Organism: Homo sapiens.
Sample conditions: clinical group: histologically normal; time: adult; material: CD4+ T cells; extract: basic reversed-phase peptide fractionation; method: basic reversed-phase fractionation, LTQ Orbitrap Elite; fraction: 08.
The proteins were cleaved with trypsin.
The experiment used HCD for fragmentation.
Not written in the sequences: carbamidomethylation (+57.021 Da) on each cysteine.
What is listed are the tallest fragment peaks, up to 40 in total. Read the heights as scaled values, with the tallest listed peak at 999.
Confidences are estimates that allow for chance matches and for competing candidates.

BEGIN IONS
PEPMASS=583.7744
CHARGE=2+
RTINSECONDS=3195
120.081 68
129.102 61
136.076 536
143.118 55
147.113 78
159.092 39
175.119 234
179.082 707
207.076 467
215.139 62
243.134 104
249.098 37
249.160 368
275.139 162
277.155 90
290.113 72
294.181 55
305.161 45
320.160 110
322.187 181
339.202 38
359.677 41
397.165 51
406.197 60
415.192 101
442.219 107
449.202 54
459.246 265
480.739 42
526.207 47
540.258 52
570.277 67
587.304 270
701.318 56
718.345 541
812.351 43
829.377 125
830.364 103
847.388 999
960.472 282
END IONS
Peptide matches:
1. [Carbamyl]-YIEMQHFR | firm, 99%
Elemental formula: C52H75N15O14S
Monoisotopic mass: 1165.5339 Da
Matched intensity: 82%
From protein: ATP-dependent DNA/RNA helicase DHX36 (DHX36, Q9H2U1)
Residues: 197-204
Species: Homo sapiens
Order not shown by the fragments: none
Annotated peaks: 847.388 (y(6)) | 179.082 (a(1)) | 718.345 (y(5)) | 136.076 (imm Y) | 207.076 (b(1)) | 960.472 (y(7)) | 587.304 (y(4)) | 459.246 (y(3)) | 175.119 (y(1)) | 322.187 (y(2)) | 829.377 (y(6)-18) | 320.160 (b(2)) | 442.219 (y(3)-17) | 243.134 (int. IE) | 830.364 (y(6)-17) | 415.192 (y(6)-18^2) | 120.081 (imm F) | 570.277 (y(4)-17) | 215.139 (int. IE-28) | 701.318 (y(5)-17) | 449.202 (b(3)) | 397.165 (int. MQH) | 526.207 (int. EMQH) | 305.161 (y(2)-17) | 480.739 (y(7)^2) | 359.677 (y(5)^2)